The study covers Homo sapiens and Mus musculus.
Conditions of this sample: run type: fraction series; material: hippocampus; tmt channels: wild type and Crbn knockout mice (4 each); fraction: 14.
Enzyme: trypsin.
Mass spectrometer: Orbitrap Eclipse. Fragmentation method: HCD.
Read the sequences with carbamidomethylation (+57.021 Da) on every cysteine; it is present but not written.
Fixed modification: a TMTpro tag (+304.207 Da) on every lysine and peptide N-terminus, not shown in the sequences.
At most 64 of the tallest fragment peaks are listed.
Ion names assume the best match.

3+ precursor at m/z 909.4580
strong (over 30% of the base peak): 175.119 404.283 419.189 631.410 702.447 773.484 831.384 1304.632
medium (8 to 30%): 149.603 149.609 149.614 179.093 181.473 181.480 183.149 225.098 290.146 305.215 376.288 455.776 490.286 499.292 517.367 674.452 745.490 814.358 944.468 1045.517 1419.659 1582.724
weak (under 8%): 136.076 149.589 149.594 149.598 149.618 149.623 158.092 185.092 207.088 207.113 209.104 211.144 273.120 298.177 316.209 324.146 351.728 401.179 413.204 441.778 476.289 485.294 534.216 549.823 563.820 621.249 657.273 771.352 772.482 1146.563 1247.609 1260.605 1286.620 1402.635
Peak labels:
- y_1+ +R, 175.119
- y_2+ +D, 290.146
- y_3+ +E, 419.189
- y_4+ +D, 534.216
- y_5+ +S, 621.249
- y_7+ +PI, 831.384
- y_8+ +L, 944.468
- y_9+ +T, 1045.517
- y_10+ +T, 1146.563
- y_11+ +T, 1247.609
- y_12+ +G, 1304.632
- y_13+ +N(+0.98), 1419.659
- y_14+ +Y, 1582.724
- b_1+ +V, 404.283
- b_2+ +I, 517.367
- b_3+ +N, 631.410
- b_4+ +A, 702.447
- b_5+ +A, 773.484
- b_6++ +H, 455.776
- b_7++ +S, 499.292
- y_1-NH3+, 158.092
- y_2-NH3+, 273.120
- y_3-H2O+, 401.179
- y_7-NH3+, 814.358
- y_12-H2O+, 1286.620
- y_13-NH3+, 1402.635
- b_7-H2O++, 490.286
- b_8-H2O++, 563.820
- a_1+, 376.288
- a_4+, 674.452
- a_5+, 745.490
- int. LP-CO, 183.149
- int. HS-H2O, 207.088
- int. AH, 209.104
- int. LP, 211.144
- int. HS, 225.098
- int. PIS, 298.177
- int. PISD, 413.204
- int. PISDED, 657.273
- immonium Y, 136.076
- whole tag, 305.215
Candidate: VINAAHSFYN(+0.98)GTTTLPISDEDR (confidence 99%)
PTMs: deamidation on N10; Molecular formula: C113[13C]7H185N29[15N]2O41; Calculated mass: 2725.3520 Da; Mass error: +0.1 ppm; Intensity explained: 82%; Bond coverage: 20 of 21; Observed mass: 2725.352 Da